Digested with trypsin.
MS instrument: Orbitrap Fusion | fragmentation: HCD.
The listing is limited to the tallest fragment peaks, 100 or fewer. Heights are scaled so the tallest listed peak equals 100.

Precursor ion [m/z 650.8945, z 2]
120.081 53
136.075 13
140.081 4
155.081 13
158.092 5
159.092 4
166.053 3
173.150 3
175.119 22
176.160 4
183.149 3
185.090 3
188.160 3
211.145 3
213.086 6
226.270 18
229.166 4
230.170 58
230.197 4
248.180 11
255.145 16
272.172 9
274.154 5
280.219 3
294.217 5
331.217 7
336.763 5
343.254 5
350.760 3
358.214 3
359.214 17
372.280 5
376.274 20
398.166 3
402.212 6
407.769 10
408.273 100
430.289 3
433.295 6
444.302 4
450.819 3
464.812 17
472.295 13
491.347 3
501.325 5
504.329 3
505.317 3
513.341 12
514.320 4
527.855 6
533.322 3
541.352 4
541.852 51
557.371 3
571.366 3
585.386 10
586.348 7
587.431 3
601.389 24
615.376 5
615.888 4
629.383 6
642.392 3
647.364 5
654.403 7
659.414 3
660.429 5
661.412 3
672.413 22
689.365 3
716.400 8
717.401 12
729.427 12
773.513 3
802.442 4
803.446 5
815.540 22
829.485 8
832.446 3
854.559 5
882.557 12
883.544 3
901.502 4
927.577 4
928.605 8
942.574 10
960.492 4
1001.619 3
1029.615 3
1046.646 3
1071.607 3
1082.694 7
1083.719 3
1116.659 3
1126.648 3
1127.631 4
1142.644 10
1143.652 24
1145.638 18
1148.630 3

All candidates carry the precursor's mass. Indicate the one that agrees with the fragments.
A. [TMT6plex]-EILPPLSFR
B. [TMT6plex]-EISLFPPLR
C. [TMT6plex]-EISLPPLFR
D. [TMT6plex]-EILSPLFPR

Answer D: [TMT6plex]-EILSPLFPR. For the b and y ions, the match counts are 7 for A, 7 for B, 7 for C and 12 for D.

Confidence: 99%
Assigned peaks:
ion	m/z
y(1)	175.119
y(2)	272.172
y(5)	629.383
y(6)	716.400
y(7)	829.485
y(8)	942.574
b(1)	359.214
b(2)	472.295
b(3)	585.386
b(4)	672.413
b(6)	882.557
b(7)	1029.615
y(1)-NH3	158.092
y(2)-NH3	255.145
y(3)-NH3	402.212
b(4)-H2O	654.403
a(1)	331.217
a(2)	444.302
a(6)	854.559
a(7)	1001.619
prec-NH3++	642.392
int PLF	358.214
Imm-F	120.081
intact tag	230.170